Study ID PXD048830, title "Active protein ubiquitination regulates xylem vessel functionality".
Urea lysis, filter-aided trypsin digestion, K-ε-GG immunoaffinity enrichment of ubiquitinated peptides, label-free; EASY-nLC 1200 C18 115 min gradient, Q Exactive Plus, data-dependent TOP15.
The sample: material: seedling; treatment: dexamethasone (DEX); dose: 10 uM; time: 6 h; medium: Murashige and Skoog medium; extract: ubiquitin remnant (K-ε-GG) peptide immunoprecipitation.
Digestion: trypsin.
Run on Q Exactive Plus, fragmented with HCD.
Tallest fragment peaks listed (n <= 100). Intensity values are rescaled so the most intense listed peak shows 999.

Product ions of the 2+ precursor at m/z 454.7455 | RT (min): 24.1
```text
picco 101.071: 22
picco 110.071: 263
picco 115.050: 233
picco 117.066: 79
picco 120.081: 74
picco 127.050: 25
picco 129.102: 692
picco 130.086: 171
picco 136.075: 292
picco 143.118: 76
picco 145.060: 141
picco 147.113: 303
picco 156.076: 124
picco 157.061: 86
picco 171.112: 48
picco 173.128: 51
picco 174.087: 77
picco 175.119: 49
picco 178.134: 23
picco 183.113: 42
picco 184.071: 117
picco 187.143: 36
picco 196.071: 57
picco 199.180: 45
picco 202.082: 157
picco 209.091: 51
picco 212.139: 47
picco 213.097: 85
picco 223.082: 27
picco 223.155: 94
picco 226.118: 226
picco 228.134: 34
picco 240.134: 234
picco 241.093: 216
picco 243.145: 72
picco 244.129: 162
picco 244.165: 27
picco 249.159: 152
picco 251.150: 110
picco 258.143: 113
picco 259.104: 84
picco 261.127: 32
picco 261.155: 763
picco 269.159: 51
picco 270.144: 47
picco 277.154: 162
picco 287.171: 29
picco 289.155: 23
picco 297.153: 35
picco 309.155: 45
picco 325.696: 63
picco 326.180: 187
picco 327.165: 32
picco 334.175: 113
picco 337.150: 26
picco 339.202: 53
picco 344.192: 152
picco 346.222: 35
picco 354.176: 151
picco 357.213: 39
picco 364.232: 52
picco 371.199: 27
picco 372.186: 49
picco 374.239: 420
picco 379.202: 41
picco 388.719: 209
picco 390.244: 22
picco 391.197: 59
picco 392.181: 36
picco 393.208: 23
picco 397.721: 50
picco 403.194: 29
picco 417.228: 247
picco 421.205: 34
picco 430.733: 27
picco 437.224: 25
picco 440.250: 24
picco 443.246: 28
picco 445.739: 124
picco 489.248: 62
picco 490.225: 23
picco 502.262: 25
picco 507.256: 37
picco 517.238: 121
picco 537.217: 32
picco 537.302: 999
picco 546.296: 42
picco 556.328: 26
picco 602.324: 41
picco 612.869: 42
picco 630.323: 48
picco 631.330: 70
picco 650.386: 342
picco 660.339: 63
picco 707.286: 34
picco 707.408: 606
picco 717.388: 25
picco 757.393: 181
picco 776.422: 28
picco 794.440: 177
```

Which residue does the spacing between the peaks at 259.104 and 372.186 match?
The two peaks differ by 113.082; this matches leucine or isoleucine (L/I), residue mass 113.084.

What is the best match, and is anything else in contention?
GGSGLYLNK
Est. probability: 99%

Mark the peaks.
537.302 [y4], 261.155 [y2], 129.102 [y1-H2O], 707.408 [y6], 374.239 [y3], 650.386 [y5], 147.113 [y1], 136.075 [immonium Y], 417.228 [y8-H2O^2], 240.134 [int(SGL-H2O)], 115.050 [b2], 241.093 [b4-H2O], 388.719 [y7-H2O^2], 794.440 [y7], 130.086 [y1-NH3], 277.154 [int(LY)], 244.129 [y2-NH3], 202.082 [b3], 344.192 [a5], 249.159 [int(LY-CO)], 354.176 [b5-H2O], 145.060 [int(GS)], 445.739 [p-H2O^2], 517.238 [b6-H2O], 184.071 [b3-H2O], 334.175 [int(GLY)], 258.143 [int(SGL)], 259.104 [b4], 117.066 [int(GS-CO)], 174.087 [a3], 143.118 [int(GL-CO)], 243.145 [y2-H2O], 325.696 [y5^2], 391.197 [int(YLN)], 397.721 [y7^2], 372.186 [b5], 171.112 [int(GL)], 630.323 [b7-H2O], 357.213 [y3-NH3], 421.205 [int(SGLY)], 228.134 [int(LN)], 776.422 [y7-H2O], 127.050 [int(GS-H2O)]
Further peaks fit a co-eluting peptide: HLILKPNGSNLR/3 at m/z 454.61, with 175.119 [y1], 251.150 [b2], 364.232 [b3], 546.296 [y5], 660.339 [y6], 757.393 [y7]